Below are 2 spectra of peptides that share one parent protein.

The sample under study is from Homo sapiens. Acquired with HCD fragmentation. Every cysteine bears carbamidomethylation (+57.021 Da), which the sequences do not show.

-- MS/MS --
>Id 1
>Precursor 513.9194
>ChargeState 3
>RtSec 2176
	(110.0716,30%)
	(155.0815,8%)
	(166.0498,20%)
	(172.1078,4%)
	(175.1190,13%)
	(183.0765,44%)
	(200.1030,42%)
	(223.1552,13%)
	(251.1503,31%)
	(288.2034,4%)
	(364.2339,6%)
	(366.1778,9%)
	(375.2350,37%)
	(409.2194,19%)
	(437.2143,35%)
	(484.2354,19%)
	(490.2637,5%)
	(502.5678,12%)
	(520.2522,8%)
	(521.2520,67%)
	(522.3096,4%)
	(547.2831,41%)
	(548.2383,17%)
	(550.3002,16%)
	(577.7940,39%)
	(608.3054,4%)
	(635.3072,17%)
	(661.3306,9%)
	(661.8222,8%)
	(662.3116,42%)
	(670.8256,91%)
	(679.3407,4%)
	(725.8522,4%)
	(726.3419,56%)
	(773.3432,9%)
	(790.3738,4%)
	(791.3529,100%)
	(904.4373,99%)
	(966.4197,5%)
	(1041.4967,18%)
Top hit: AQADLHIEDGDSIR - 99%
Assignments:
  791.3529 y7
  904.4373 y8
  670.8256 y12^2
  521.2520 y9^2
  726.3419 y13-NH3^2
  183.0765 b2-NH3
  662.3116 y6
  200.1030 b2
  547.2831 y5
  577.7940 y10^2
  375.2350 y3
  437.2143 internal ADLH
  251.1503 internal LH
  110.0716 imm H
  1041.4967 y9
  635.3072 y11^2
  223.1552 internal LH-CO
  175.1190 y1
  366.1778 internal DLH
  773.3432 y7-H2O
  661.8222 y12-H2O^2
  364.2339 internal LHI
  490.2637 y4
  725.8522 y13-H2O^2
  288.2034 y2
  172.1078 a2

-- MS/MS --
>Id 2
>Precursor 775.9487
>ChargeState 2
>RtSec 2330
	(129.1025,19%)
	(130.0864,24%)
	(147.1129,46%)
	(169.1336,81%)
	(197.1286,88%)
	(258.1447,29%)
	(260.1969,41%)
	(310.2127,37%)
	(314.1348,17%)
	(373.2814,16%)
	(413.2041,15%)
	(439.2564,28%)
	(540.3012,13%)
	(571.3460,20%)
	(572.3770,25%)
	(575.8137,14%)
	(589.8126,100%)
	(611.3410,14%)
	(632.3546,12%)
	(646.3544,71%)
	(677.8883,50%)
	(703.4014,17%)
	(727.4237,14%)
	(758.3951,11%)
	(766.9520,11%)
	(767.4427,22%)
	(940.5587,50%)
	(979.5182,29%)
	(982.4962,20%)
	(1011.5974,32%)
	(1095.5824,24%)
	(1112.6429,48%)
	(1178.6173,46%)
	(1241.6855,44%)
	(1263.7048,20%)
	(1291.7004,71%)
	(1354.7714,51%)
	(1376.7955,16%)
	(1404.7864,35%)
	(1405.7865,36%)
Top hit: PVLETAPRDAQLIK - 99%
Assignments:
  589.8126 b11^2
  197.1286 b2
  169.1336 a2
  646.3544 b12^2
  1291.7004 b12
  1354.7714 y12
  677.8883 y12^2
  940.5587 y8
  1112.6429 y10
  147.1129 y1
  1178.6173 b11
  1241.6855 y11
  260.1969 y2
  310.2127 b3
  1405.7865 b13 isotope
  1404.7864 b13
  1011.5974 y9
  979.5182 b9
  439.2564 b4
  572.3770 y5
  130.0864 y1-NH3
  767.4427 precursor-NH3^2
  1263.7048 a12
  129.1025 y1-H2O
  1376.7955 a13
  373.2814 y3
  611.3410 b6
  727.4237 y13^2
  540.3012 b5

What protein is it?
Persulfide dioxygenase ETHE1, mitochondrial (ETHE1, O95571).

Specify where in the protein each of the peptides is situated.
PVLETAPRDAQLIK (53-66), AQADLHIEDGDSIR (108-121).

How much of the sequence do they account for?
Of the 254 residues in the protein, the peptides cover 28, or 11%.